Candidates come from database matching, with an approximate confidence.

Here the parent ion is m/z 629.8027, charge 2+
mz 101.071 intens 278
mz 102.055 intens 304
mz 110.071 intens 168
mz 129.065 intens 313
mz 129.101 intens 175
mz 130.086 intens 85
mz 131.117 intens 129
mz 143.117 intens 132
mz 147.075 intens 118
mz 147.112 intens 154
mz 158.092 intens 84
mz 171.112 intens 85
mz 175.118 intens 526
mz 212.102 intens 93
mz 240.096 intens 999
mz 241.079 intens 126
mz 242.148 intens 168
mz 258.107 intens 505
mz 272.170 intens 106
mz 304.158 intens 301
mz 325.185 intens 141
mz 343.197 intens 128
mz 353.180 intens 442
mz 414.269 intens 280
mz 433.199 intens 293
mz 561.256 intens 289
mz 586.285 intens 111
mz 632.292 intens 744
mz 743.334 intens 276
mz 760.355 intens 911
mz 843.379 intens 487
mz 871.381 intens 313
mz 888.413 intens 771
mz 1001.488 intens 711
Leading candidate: EQLQQAQEER [0.99]
Precursor error: -3.3 ppm | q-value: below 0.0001 | From protein: GRIP1-associated protein 1 (Gripap1, Q8VD04)
Explained peaks:
mz,ion
175.118,y1
304.158,y2
433.199,y3
561.256,y4
632.292,y5
760.355,y6
888.413,y7
1001.488,y8
258.107,b2
158.092,y1-NH3
743.334,y6-NH3
871.381,y7-NH3
240.096,b2-H2O
241.079,b2-NH3
353.180,b3-H2O
102.055,a1
343.197,a3
242.148,int(QL)
101.071,imm(Q)

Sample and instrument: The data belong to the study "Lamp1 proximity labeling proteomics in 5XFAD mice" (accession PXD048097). organism=Mus musculus. Sample conditions: treatment: proximity labeling with Lamp1 bait. Digestion of the proteins employed trypsin. Mass spectrometer Q Exactive, fragmentation HCD.